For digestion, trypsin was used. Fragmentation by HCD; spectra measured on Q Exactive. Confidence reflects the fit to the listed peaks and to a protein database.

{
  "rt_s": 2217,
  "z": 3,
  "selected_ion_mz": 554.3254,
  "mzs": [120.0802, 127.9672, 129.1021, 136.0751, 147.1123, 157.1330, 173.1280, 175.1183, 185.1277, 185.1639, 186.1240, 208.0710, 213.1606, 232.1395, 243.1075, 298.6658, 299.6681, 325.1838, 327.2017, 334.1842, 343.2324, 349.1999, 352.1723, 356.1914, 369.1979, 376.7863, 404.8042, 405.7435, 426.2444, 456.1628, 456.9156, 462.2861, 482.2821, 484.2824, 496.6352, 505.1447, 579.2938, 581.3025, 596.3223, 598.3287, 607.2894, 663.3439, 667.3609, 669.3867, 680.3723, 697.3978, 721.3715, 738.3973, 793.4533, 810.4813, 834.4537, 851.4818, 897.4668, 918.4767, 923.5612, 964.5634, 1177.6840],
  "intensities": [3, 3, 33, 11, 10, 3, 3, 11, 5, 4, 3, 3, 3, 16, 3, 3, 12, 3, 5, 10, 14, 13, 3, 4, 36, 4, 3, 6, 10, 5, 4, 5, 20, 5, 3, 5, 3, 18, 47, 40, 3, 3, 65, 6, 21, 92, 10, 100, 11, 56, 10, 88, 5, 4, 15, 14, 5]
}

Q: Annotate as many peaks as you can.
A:
* 175.1183 = y1+
* 232.1395 = y2+
* 369.1979 = y3+
* 482.2821 = y4+
* 596.3223 = y5+
* 298.6658 = y5++
* 667.3609 = y6+
* 334.1842 = y6++
* 738.3973 = y7+
* 851.4818 = y8+
* 426.2444 = y8++
* 964.5634 = y9+
* 1177.6840 = y11+
* 484.2824 = b4+
* 598.3287 = b5+
* 299.6681 = b5++
* 697.3978 = b6+
* 349.1999 = b6++
* 810.4813 = b7+
* 405.7435 = b7++
* 923.5612 = b8+
* 462.2861 = b8++
* 352.1723 = y3-NH3+
* 579.2938 = y5-NH3+
* 721.3715 = y7-NH3+
* 834.4537 = y8-NH3+
* 581.3025 = b5-NH3+
* 680.3723 = b6-NH3+
* 793.4533 = b7-NH3+
* 157.1330 = LA-CO internal
* 185.1277 = LA internal
* 185.1639 = VI-CO internal
* 213.1606 = VI internal
* 243.1075 = NQ internal
* 327.2017 = LNV internal
* 356.1914 = NQL internal

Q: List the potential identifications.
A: {"KNQLNVILAANLHGR": 0.99}